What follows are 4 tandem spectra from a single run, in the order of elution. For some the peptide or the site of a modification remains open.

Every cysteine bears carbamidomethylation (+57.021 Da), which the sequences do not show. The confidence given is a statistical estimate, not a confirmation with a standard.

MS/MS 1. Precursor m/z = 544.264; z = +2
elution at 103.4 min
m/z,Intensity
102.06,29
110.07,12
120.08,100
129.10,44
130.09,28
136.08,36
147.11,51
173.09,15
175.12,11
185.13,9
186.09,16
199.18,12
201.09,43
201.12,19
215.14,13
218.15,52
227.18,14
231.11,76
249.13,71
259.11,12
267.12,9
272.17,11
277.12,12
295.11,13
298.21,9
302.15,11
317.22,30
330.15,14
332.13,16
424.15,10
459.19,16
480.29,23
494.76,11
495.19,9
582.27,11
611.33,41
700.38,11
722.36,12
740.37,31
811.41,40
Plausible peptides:
1) Q[+0.9840]FAEMYVAK (confidence 0.99)
Formula: C50H74N10O15S
Fragment annotation:
imm(F) 120.08
a2+ 249.13
y2+ 218.15
y1+ 147.11
y1-H2O+ 129.10
int AE 201.09
y5+ 611.33
y7+ 811.41
imm(Y) 136.08
y6+ 740.37
y3+ 317.22
a1+ 102.06
y1-NH3+ 130.09
y4+ 480.29
y2-NH3+ 201.12
b4-H2O+ 459.19
int AEM 332.13
int AE-CO 173.09
b3-H2O+ 330.15
int MY 295.11
y6-H2O+ 722.36
b2-H2O+ 259.11
b2+ 277.12
int EMY 424.15
int AEMY 495.19
int MY-CO 267.12

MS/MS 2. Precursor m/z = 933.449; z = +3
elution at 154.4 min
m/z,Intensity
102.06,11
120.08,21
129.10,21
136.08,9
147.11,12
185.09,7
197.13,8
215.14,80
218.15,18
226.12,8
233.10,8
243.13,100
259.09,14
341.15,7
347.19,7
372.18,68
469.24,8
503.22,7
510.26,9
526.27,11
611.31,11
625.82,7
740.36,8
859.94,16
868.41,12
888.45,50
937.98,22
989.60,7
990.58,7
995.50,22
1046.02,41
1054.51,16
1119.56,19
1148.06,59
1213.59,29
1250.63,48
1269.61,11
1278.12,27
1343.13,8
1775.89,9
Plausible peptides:
1) LEEMGFTDVGPENKPVSVQETYEAK with an M+1 precursor (confidence 0.90)
Formula: C122H189N29O44S
Fragment annotation:
b2+ 243.13
a2+ 215.14
b3+ 372.18
y21++ 1148.06
y16++ 888.45
y11+ 1250.63
y19++ 1046.02
y22++ 1213.59
y23++ 1278.12
y18++ 995.50
y17++ 937.98
y1-H2O+ 129.10
imm(F) 120.08
y20++ 1119.56
y2+ 218.15
y9+ 1054.51
y15++ 859.94
int EE 259.09
y1+ 147.11
y7+ 868.41
y23-NH3++ 1269.61
imm(E) 102.06
y5+ 611.31
y16+ 1775.89
imm(Y) 136.08
y4+ 510.26
int PV 197.13
y6+ 740.36
int PENK 469.24
int PEN 341.15
y3+ 347.19
y11++ 625.82
b4+ 503.22

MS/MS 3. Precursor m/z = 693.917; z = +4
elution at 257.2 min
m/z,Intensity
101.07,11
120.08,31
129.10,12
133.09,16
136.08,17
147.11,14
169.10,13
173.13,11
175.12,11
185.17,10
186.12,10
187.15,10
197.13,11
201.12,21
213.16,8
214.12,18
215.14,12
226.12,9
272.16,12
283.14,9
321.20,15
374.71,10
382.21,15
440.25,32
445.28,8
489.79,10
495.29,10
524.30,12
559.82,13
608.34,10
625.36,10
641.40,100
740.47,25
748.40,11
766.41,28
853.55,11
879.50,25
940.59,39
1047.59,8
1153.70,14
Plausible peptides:
1) PAPQTLTGLVSALTGLVNVSLVPVNALK (confidence 0.90)
Formula: C126H218N32O37
Fragment annotation:
y6+ 641.40
y9+ 940.59
int PQTL 440.25
b8+ 766.41
b9+ 879.50
y7+ 740.47
int SL 201.12
int VN 214.12
y6++ 321.20
int PVNA 382.21
y1+ 147.11
y11+ 1153.70
b2+ 169.10
int TL 215.14
y1-H2O+ 129.10
int LTG 272.16
y8+ 853.55
b8-H2O+ 748.40
int VP 197.13
int SL-CO 173.13
imm(Q) 101.07
int PVNAL 495.29
int LV-CO 185.17
int TL-CO 187.15
int VN-CO 186.12
b6+ 608.34
int PQ 226.12
int LV 213.16
y4+ 445.28
b11-H2O+ 1047.59

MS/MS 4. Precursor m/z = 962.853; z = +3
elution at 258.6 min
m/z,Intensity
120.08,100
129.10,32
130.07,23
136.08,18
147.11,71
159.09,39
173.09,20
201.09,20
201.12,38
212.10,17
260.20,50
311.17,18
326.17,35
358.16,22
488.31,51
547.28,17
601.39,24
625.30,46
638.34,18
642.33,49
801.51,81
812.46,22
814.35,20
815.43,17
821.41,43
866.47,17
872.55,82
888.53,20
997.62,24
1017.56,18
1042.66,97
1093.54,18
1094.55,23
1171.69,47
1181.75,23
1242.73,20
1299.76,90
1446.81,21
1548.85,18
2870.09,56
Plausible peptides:
1) VSLNNNPVSWVQ[+0.9840]TFGAEGLASLLDILK (confidence 0.80)
2) VSLNNNPVSWVQTFGAEGLASLLDILK with an M+1 precursor (confidence 0.05)
Fragment annotation for the leading candidate:
imm(F) 120.08
y10+ 1042.66
y13+ 1299.76
y8+ 872.55
y7+ 801.51
y1+ 147.11
y4+ 488.31
y2+ 260.20
b6+ 642.33
y11+ 1171.69
b6-NH3+ 625.30
b8-NH3+ 821.41
imm(W) 159.09
int SL 201.12
y1-H2O+ 129.10
y5+ 601.39
y14+ 1446.81
int AE-CO 173.09
y12+ 1242.73
int AE 201.09
int NPV 311.17
b10-H2O+ 1093.54
int NP 212.10

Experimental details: Source organism: Homo sapiens. Recorded for this sample: material: cell line; strain: IOSE397. Peptides were generated by digestion with trypsin. How were the ions fragmented? By HCD.